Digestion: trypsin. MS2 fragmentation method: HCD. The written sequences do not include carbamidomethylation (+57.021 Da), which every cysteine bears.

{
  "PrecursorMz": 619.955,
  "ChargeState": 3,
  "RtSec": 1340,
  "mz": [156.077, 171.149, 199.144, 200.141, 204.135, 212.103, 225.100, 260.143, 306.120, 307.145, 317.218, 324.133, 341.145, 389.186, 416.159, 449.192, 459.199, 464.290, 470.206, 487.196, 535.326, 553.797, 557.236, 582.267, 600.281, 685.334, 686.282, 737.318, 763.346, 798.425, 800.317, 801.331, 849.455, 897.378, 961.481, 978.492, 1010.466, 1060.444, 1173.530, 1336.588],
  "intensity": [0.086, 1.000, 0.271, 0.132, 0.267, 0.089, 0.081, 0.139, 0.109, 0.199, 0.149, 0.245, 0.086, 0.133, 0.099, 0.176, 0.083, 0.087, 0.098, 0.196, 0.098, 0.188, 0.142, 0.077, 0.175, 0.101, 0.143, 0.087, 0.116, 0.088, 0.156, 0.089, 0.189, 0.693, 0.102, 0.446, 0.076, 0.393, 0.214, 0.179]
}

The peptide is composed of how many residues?
The peptide has 15 residues.

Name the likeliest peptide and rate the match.
VVAN[+0.9840]HYIYPNESYCK - 95%

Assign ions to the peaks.
307.15 -> y2+; 470.21 -> y3+; 557.24 -> y4+; 686.28 -> y5+; 800.32 -> y6+; 897.38 -> y7+; 449.19 -> y7++; 1060.44 -> y8+; 1173.53 -> y9+; 1336.59 -> y10+; 737.32 -> y11++; 199.14 -> b2+; 685.33 -> b6+; 798.43 -> b7+; 961.48 -> b8+; 171.15 -> a2+; 212.10 -> PN internal; 341.15 -> PNE internal; 416.16 -> N[+0.9840]HY internal; 487.20 -> AN[+0.9840]HY internal

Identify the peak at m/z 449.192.
Peak m/z 449.192 -> y7++: the last 7 residues (PNESYCK), charge 2+.